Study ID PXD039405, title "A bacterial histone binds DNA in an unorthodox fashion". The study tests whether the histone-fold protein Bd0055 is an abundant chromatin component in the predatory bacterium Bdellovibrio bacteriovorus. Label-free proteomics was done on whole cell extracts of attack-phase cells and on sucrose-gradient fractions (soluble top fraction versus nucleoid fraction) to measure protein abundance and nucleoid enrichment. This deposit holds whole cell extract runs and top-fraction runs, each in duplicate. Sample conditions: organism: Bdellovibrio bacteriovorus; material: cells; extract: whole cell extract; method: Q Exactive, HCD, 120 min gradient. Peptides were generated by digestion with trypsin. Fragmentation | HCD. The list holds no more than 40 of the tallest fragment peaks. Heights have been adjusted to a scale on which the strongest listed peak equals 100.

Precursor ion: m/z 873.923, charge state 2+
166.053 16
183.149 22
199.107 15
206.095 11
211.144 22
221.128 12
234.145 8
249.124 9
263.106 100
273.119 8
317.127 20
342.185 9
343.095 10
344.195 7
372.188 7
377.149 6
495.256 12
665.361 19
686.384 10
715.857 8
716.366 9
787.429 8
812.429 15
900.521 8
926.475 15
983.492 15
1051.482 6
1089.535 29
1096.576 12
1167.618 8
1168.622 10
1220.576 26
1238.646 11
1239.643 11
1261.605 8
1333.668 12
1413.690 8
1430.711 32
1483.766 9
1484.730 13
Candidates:
1. MGQPLMYNFGLNFSK - 99%
Formula: C80H119N19O21S2 | Intensity explained: 36% | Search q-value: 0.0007 | Organism: Bdellovibrio bacteriovorus | Neutral mass: 1745.831 Da | Order not fixed by the main ion series: M1-Q3, G10-L11, N12-F13, S14-K15
Fragment annotation:
234.145 y(2)
495.256 y(4)
665.361 y(6)
812.429 y(7)
926.475 y(8)
1089.535 y(9)
1220.576 y(10)
1333.668 y(11)
1430.711 y(12)
715.857 y(12)^2
317.127 b(3)
1413.690 y(12)-17
342.185 int PLM